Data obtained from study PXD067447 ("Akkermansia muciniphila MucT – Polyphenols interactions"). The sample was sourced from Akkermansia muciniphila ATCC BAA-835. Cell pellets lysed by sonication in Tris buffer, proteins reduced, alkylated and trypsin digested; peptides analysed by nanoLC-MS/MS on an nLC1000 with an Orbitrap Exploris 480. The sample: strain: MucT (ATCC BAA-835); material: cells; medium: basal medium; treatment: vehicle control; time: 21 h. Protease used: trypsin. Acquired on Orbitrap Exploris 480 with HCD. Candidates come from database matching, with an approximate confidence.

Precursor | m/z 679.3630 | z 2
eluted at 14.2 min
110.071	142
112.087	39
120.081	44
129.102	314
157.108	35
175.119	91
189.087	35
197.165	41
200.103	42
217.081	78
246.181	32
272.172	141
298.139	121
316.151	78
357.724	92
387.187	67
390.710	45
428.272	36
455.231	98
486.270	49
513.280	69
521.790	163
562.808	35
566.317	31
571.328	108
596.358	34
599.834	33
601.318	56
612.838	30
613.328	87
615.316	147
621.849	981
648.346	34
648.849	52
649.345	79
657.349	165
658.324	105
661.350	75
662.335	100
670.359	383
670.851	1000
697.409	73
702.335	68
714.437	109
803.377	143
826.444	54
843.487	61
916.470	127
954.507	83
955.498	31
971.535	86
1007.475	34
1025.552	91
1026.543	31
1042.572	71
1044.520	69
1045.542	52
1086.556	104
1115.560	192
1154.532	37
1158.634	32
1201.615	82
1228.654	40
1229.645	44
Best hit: DTVAQETGKRPR
Conf.: almost certain
Modified residues: none; Formula: C55H96N20O20; Mass error: +0.3 ppm; Matched intensity: 63%; Organism: Akkermansia muciniphila; Precursor neutral mass: 1356.711 Da; Order not shown by the fragments: T7-K9
Fragment assignments: 175.119 is y1; 272.172 is y2; 428.272 is y3; 714.437 is y6; 357.724 is y6^2+; 843.487 is y7; 971.535 is y8; 486.270 is y8^2+; 1042.572 is y9; 521.790 is y9^2+; 571.328 is y10^2+; 621.849 is y11^2+; 217.081 is b2; 316.151 is b3; 387.187 is b4; 1086.556 is b10; 157.108 is y1-H2O; 596.358 is y5-NH3; 697.409 is y6-NH3; 826.444 is y7-NH3; 954.507 is y8-NH3; 1025.552 is y9-NH3; 513.280 is y9-NH3^2+; 562.808 is y10-NH3^2+; 612.838 is y11-H2O^2+; 298.139 is b3-H2O; 189.087 is a2; 670.359 is precursor-H2O^2+; 670.851 is precursor-NH3^2+; 200.103 is internal-AQ; 112.087 is immonium R-NH3